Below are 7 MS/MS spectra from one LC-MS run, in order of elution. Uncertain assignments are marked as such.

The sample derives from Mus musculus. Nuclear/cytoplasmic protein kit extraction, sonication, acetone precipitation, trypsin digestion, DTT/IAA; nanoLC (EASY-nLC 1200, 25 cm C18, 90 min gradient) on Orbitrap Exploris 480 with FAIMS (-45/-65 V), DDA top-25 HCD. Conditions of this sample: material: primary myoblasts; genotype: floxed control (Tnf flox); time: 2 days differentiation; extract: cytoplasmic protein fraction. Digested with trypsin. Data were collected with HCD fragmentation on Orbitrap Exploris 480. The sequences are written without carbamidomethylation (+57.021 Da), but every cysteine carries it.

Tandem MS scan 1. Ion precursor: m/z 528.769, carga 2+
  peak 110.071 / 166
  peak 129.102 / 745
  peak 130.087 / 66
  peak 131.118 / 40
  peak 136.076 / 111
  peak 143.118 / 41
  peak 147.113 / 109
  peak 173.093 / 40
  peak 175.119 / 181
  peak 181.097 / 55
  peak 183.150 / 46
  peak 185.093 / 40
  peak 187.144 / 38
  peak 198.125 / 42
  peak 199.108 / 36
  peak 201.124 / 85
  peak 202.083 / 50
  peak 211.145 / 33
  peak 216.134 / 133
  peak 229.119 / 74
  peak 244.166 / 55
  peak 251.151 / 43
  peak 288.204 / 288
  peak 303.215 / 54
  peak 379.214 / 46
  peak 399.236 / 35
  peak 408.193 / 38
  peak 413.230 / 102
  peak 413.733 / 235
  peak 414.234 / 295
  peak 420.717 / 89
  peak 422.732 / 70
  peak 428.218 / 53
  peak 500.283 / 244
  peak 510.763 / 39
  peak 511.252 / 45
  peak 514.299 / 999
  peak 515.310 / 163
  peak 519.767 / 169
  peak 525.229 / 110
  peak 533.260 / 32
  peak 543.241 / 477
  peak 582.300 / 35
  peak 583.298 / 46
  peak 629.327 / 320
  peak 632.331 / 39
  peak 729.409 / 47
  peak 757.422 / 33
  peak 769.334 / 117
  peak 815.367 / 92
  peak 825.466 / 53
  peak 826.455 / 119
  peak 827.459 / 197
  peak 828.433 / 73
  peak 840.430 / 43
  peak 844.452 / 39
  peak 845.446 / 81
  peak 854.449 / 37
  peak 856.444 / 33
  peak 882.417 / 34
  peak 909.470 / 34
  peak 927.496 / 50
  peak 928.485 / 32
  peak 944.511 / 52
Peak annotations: y1 175.119 | a2 185.093 | internal SK-H2O 198.125 | internal SK 216.134 | y2 288.204 | y6^2+ 379.214 | y3-H2O 399.236 | y7^2+ 422.732 | b4 428.218 | y4 514.299 | p-H2O^2+ 519.767 | b5-H2O 525.229 | b5 543.241 | y5 629.327 | y6 757.422 | b7 769.334 | y7 844.452 | b8 882.417 | y8-H2O 909.470 | y8 927.496
Assignment: ET[-18.0106]SKDPELR (confidence 0.80); E[-18.0106]TSKDPELR (confidence 0.05)
The doubt is over which residue is modified.

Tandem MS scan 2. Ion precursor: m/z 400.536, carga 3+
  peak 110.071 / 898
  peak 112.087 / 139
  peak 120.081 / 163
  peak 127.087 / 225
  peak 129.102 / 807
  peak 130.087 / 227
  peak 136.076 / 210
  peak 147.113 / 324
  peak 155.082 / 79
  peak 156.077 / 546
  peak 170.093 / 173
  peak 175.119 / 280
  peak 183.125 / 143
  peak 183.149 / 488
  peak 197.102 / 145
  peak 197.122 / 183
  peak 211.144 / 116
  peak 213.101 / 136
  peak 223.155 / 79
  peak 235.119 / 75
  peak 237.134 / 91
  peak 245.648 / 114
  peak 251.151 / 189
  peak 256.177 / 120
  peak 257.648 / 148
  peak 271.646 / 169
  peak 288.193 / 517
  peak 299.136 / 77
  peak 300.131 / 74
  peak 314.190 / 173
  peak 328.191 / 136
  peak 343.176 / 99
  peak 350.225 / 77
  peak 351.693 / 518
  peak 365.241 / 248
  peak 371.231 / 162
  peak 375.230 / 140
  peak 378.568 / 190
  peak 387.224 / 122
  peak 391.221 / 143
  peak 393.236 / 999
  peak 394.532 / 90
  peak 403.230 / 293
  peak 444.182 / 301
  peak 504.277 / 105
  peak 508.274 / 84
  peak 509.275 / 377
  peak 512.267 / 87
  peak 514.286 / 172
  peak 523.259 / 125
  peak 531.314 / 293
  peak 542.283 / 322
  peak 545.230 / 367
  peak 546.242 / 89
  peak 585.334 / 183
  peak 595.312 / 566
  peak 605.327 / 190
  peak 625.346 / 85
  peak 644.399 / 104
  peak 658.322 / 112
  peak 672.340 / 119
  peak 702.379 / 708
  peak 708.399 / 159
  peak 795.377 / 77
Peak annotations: immonium H 110.071 | a2 127.087 | b2 155.082 | y1 156.077 | y2 213.101 | b5^2+ 271.646 | y3 300.131 | b6^2+ 328.191 | p-H2O^3+ 394.532 | y5 444.182 | a5 514.286 | y10^2+ 523.259 | b5 542.283 | y6 545.230 | y7 658.322 | y8 795.377
Assignment: GPHLHLTGSSGH (confidence 0.99)
Modifications: none; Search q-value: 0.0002; Termini: one end was not made by the enzyme; Residues whose order the peaks leave open: G1-P2, H3-L4, G8-S9

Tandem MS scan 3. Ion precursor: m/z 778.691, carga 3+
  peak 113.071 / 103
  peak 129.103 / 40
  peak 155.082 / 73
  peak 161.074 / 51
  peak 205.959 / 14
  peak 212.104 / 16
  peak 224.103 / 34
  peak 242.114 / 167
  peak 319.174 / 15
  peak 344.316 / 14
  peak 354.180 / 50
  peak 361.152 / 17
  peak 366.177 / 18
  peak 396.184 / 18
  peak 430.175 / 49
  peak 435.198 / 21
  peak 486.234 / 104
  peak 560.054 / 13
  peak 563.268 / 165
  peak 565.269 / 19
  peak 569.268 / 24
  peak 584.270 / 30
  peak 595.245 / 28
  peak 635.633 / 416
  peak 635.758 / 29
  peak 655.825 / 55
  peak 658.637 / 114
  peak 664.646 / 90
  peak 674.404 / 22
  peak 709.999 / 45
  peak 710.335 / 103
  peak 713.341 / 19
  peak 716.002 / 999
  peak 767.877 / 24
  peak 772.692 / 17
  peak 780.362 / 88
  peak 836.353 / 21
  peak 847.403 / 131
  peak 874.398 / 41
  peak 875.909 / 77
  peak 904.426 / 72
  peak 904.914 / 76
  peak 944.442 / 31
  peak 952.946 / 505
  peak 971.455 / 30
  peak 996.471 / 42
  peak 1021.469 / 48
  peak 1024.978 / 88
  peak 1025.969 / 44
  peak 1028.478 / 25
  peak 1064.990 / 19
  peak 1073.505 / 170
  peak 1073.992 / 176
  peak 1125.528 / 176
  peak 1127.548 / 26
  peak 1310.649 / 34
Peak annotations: a2 161.074 | internal PGG 212.104 | internal PGS-H2O 224.103 | internal PGS 242.114 | y3 319.174 | internal PGGPG 366.177 | b5 430.175 | y10^2+ 486.234 | y12^2+ 563.268 | internal PGNDGK 569.268 | y14^2+ 655.825 | y15^2+ 713.341 | y24^3+ 716.002 | p-H2O^3+ 772.692 | y18^2+ 847.403 | y9 874.398 | y19^2+ 875.909 | y20^2+ 904.426 | y21-NH3^2+ 944.442 | y21^2+ 952.946 | y10 971.455 | y22^2+ 996.471 | y23^2+ 1024.978 | y11 1028.478 | y24-NH3^2+ 1064.990 | y24^2+ 1073.505 | y12 1125.528 | y14 1310.649
Assignment: GMPGSPGGPGNDGKPGPPGSQGESGR (confidence 0.99)
Modifications: none; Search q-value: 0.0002; Residues whose order the peaks leave open: G1-M2, P9-N11, G13-K14, P18-E23, S24-R26

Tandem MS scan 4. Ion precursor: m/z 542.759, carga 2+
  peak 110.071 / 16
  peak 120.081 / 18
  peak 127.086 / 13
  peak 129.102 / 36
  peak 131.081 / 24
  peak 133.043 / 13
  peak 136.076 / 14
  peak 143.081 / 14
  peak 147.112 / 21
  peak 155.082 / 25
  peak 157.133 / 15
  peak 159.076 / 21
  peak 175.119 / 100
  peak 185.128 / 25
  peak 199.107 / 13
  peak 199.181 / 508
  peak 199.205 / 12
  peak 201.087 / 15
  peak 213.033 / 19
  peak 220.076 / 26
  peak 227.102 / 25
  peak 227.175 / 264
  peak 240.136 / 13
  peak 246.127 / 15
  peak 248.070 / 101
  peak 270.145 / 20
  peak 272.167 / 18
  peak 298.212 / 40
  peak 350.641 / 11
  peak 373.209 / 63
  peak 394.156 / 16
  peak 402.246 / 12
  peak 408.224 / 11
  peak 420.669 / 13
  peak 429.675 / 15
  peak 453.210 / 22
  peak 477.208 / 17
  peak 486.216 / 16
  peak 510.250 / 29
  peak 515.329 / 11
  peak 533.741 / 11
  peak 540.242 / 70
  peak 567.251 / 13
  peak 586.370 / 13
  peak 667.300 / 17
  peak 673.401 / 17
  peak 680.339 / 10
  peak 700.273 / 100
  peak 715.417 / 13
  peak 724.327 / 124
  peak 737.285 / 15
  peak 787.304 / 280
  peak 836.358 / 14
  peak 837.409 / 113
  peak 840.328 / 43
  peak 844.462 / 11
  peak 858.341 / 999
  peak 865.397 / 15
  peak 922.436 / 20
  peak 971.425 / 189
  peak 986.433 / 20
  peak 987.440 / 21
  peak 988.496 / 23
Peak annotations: internal AS-CO 131.081 | immonium C(cam) 133.043 | immonium Y 136.076 | internal LA-CO 157.133 | internal AS 159.076 | y1 175.119 | internal LA 185.128 | a2 199.181 | internal SC-CO 220.076 | b2 227.175 | internal SC 248.070 | b3 298.212 | y5^2+ 350.641 | y6^2+ 394.156 | y7-H2O^2+ 420.669 | y7^2+ 429.675 | y3 453.210 | y8-H2O^2+ 477.208 | y8^2+ 486.216 | y4 540.242 | y5 700.273 | y6 787.304 | y7-H2O 840.328 | y7 858.341 | y8 971.425
Assignment: ILASCSYDR (confidence 0.99)
Modifications: only the fixed ones; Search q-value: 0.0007; Termini: one end was not made by the enzyme; Residues whose order the peaks leave open: Y7-D8

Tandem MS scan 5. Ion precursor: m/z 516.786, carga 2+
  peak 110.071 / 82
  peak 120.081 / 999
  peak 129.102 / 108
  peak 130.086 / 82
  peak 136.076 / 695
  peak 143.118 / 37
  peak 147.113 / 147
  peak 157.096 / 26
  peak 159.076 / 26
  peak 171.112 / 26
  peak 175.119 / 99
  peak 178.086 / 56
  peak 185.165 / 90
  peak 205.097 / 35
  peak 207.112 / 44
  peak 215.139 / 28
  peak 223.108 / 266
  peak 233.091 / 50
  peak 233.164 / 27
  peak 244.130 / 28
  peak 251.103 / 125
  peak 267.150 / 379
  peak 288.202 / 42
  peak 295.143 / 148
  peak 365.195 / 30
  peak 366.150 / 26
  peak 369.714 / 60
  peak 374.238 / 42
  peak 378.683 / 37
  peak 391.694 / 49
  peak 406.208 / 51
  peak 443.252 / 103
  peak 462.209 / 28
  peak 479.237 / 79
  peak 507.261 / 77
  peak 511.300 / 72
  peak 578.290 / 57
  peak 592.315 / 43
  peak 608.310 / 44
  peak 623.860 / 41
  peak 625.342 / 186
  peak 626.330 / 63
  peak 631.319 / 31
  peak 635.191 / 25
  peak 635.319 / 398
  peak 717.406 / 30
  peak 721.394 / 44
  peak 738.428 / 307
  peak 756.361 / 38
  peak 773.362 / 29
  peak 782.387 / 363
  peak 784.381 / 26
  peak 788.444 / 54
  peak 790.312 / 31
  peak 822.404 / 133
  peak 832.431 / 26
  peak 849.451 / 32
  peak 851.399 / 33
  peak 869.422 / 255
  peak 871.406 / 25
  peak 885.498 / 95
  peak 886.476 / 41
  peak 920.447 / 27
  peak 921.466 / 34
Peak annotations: immonium H 110.071 | immonium F 120.081 | y1-H2O 129.102 | y1-NH3 130.086 | y1 147.113 | a2 267.150 | b2 295.143 | internal INH 365.195 | internal NHN 366.150 | y6^2+ 369.714 | y3 374.238 | b6-NH3^2+ 378.683 | y7^2+ 443.252 | internal INHN 479.237 | y4 511.300 | y5-NH3 608.310 | y5 625.342 | y6-NH3 721.394 | y6 738.428 | b6 773.362 | b7-NH3 869.422 | y7 885.498
Assignment: FFINHNIK (confidence 0.99)
Modifications: none; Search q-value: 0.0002; Termini: one end was not made by the enzyme; Residues whose order the peaks leave open: none

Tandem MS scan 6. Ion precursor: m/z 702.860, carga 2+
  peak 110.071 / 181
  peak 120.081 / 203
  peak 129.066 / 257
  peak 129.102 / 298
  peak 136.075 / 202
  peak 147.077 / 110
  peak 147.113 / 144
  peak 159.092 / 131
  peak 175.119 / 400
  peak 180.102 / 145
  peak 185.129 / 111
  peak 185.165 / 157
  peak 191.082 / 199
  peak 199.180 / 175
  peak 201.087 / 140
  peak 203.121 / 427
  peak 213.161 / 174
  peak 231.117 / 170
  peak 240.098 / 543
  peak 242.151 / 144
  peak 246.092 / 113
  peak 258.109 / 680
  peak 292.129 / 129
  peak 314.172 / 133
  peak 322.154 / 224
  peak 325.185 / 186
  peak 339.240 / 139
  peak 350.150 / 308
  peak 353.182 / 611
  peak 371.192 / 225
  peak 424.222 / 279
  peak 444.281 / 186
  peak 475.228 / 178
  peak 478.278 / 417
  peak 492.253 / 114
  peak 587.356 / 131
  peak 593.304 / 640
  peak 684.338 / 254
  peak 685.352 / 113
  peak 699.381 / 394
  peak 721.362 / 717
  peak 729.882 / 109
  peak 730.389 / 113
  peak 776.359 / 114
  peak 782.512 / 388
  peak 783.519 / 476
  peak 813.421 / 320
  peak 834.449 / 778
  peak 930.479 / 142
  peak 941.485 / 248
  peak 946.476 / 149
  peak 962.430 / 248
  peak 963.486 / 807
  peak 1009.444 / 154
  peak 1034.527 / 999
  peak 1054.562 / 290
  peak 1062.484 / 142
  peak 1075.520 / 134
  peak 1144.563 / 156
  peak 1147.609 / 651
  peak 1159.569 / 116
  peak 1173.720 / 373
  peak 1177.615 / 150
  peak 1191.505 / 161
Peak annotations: immonium F 120.081 | y1 175.119 | internal LA 185.129 | internal AE 201.087 | b2-H2O 240.098 | internal QL 242.151 | b2 258.109 | internal LAE 314.172 | b3-H2O 353.182 | b3 371.192 | b4-H2O 424.222 | y4 478.278 | y5 593.304 | y6 721.362 | y7 834.449 | y8 963.486 | y9 1034.527 | y10 1147.609
Assignment: EQLAELQN[+0.9840]GFVR (confidence 0.99)
Modifications: deamidation on N8; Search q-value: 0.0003; Residues whose order the peaks leave open: E1-Q2, G9-V11

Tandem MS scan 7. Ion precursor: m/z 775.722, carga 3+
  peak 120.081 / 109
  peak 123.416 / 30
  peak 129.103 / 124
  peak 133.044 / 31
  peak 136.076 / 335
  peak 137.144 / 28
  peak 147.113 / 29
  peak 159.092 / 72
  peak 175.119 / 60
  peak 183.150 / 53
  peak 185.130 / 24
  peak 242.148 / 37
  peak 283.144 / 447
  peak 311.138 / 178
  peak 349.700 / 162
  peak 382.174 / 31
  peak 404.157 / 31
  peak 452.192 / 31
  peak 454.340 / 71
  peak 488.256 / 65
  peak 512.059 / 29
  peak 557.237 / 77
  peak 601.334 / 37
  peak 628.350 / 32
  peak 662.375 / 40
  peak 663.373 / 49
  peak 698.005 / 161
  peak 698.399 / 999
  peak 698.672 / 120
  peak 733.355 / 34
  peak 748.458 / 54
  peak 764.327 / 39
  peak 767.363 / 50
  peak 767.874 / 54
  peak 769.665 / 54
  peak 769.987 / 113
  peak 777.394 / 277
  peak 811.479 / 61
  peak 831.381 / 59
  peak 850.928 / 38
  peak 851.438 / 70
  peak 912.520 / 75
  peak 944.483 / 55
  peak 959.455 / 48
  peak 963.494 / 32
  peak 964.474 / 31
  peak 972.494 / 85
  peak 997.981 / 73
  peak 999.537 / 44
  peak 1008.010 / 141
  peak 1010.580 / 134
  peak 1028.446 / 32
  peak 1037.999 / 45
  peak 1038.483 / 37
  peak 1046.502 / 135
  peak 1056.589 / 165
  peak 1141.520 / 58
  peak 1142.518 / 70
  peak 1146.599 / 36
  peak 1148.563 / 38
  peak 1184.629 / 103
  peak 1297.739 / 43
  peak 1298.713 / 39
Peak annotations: immonium F 120.081 | immonium C(cam) 133.044 | immonium Y 136.076 | immonium W 159.092 | y1 175.119 | internal IQ 242.148 | a2 283.144 | b2 311.138 | y6^2+ 349.700 | b3 382.174 | internal CDK 404.157 | y4 488.256 | y5 601.334 | y6 698.399 | y7 811.479 | y15^2+ 850.928 | y8 912.520 | y17-H2O^2+ 963.494 | y17^2+ 972.494 | y18^2+ 1008.010 | b8 1028.446 | y10 1056.589 | b9 1141.520 | b9 13C 1142.518 | y11 1184.629 | y12 1297.739
Assignment: YFAGWCDKIQGSTIPINQAR (confidence 0.99)
Modifications: only the fixed ones; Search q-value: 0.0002; Residues whose order the peaks leave open: Y1-F2, G4-W5, C6-K8, G11-S12, N17-A19